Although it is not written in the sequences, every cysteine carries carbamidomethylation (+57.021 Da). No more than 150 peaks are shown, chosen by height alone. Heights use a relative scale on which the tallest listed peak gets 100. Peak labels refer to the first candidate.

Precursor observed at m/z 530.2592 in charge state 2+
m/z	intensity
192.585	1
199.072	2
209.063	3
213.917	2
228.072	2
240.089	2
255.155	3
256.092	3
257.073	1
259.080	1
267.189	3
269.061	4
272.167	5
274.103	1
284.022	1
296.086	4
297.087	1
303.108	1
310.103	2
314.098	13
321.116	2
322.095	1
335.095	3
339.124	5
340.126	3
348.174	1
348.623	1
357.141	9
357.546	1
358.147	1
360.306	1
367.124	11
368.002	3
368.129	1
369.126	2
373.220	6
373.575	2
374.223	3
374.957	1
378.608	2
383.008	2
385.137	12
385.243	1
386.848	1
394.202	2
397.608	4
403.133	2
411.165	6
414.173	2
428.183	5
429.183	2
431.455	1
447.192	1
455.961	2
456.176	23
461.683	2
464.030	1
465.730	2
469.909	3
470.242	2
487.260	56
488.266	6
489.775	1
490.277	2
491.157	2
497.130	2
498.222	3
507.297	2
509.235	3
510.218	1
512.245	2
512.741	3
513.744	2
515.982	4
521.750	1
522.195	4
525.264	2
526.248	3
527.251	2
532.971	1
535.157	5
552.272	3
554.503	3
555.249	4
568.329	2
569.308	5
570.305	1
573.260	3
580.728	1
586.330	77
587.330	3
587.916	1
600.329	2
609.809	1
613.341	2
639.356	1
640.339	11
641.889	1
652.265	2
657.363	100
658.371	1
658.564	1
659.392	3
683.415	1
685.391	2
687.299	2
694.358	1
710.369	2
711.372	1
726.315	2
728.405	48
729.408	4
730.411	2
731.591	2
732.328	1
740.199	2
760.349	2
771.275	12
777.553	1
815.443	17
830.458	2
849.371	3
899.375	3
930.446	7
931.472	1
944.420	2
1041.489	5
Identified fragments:
internal N[+0.9840]SA-H2O	256.092
y_2	272.167
internal N[+0.9840]SA	274.103
b_3-H2O	314.098
y_3	373.220
y_3 iso1	374.223
b_4-H2O	385.137
b_5-H2O	456.176
y_9²⁺	465.730
y_4-NH3	470.242
y_4	487.260
y_4 iso1	488.266
precursor-NH3²⁺	521.750
b_6-H2O	555.249
y_5-H2O	568.329
y_5-NH3	569.308
b_6	573.260
y_5	586.330
y_5 iso1	587.330
y_6-H2O	639.356
y_6-NH3	640.339
y_6	657.363
y_6 iso1	658.371
b_7	687.299
y_7	728.405
y_7 iso1	729.408
y_7 iso2	730.411
y_8	815.443
y_9	930.446
Putative peptide: EN[+0.9840]SAAVNTPR (98%)
Mods: deamidation on N2 | Elemental formula: C42H70N14O18 | Theoretical neutral mass: 1058.4993 Da | Backbone bonds with an ion: 8 of 9 | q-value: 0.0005 | Source protein: DUF3300 domain-containing protein (SAMN05444388_102334, A0A1M5J0N9) | Taxon: Flavobacterium johnsoniae | Observed mass: 1058.504 Da | Residues the ladder does not order: P9-R10

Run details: The sample originates from Flavobacterium johnsoniae. The protein sample was treated with trypsin for digestion. Instrument of acquisition: timsTOF Pro.